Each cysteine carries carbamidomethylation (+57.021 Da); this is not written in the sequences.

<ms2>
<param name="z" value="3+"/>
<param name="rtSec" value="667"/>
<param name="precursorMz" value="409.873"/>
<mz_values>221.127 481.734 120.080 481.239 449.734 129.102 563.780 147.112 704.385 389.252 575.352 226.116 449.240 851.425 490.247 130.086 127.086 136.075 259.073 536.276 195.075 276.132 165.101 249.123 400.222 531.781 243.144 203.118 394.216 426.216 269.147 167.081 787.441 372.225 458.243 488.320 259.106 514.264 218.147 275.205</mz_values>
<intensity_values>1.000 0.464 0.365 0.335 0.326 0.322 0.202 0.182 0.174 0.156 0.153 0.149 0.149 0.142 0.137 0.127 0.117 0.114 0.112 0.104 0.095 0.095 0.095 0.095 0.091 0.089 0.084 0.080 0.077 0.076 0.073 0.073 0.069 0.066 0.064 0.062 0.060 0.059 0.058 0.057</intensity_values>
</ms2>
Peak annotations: 147.11 = y1 +K, 275.21 = y2 +K, 389.25 = y3 +N, 488.32 = y4 +V, 575.35 = y5 +S, 704.39 = y6 +E, 851.43 = y7 +M(+15.99), 426.22 = y7++, 490.25 = y8++ +Q, 563.78 = y9++ +F, 249.12 = b2 +TF, 129.10 = y1-H2O, 130.09 = y1-NH3, 372.23 = y3-NH3, 394.22 = y7-CH4SO++, 481.24 = y8-H2O++, 481.73 = y8-NH3++, 531.78 = y9-CH4SO++, 221.13 = a2, 243.14 = internal NK, 276.13 = internal FQ, 120.08 = Imm-F
Candidates, best first:
- TFQM(+15.99)ESVNKK, high, 99%
Elemental formula: C52H86N14O18S; Calculated monoisotopic mass: 1226.5965 Da; Matched intensity: 70%; Cleavages seen: 9 of 9; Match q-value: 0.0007; Source protein: A-to-I RNA editing regulator adr-1 (adr-1, Q9U3D6); Organism: Caenorhabditis elegans; Neutral mass: 1226.597 Da; Order taken from the database: none

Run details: Taxonomy: Caenorhabditis elegans. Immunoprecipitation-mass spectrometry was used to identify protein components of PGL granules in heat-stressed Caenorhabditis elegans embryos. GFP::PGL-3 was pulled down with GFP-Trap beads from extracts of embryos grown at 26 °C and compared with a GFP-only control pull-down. Sample conditions: material: embryos; treatment: heat stress (26 °C); extract: GFP-Trap immunoprecipitation. Digestion: trypsin. The measurements used Orbitrap Exploris 480 as the mass spectrometer and HCD for fragmentation.